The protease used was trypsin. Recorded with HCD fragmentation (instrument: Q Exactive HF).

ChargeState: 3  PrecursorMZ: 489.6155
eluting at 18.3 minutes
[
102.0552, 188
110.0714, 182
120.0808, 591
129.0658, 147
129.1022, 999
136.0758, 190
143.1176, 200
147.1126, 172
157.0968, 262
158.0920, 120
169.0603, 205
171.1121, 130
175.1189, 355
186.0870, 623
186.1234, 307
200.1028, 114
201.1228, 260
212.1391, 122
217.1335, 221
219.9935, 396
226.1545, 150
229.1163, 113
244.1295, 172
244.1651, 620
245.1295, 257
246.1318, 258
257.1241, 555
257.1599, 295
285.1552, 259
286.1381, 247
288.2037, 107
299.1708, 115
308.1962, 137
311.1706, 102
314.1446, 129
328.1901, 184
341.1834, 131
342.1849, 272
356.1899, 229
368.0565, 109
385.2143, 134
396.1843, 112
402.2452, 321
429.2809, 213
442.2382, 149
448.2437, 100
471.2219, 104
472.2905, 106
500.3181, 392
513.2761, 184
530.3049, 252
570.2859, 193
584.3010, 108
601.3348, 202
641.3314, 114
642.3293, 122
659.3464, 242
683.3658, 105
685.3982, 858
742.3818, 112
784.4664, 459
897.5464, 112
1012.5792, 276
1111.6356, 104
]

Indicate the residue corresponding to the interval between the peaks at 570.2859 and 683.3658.
The separation is 113.0799, consistent with leucine or isoleucine (L/I) at residue mass 113.0841.

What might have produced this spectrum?
VGQAVDIVGQAGKPK
Match probability: 0.99

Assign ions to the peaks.
129.1022 -> a2 | 147.1126 -> y1 | 157.0968 -> b2 | 226.1545 -> y2-H2O | 244.1651 -> y2 | 257.1241 -> int. GQA | 257.1599 -> a3 | 285.1552 -> b3 | 286.1381 -> int. AVD | 299.1708 -> int. QAV | 314.1446 -> int. GQAG | 356.1899 -> b4 | 429.2809 -> y4 | 500.3181 -> y5 | 570.2859 -> b6 | 683.3658 -> b7 | 685.3982 -> y7 | 784.4664 -> y8 | 897.5464 -> y9 | 1012.5792 -> y10 | 1111.6356 -> y11

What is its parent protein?
26S proteasome regulatory subunit RPN1, putative (PF3D7_0205900, O96153), residues 900 to 914.

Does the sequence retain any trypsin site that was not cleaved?
The peptide contains none.

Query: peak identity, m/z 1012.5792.
The peak at m/z 1012.5792 is assigned to y10, which represents the last 10 residues (DIVGQAGKPK), charge 1+.

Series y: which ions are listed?
y1, y2, y4, y5, y7, y8, y9, y10 and y11.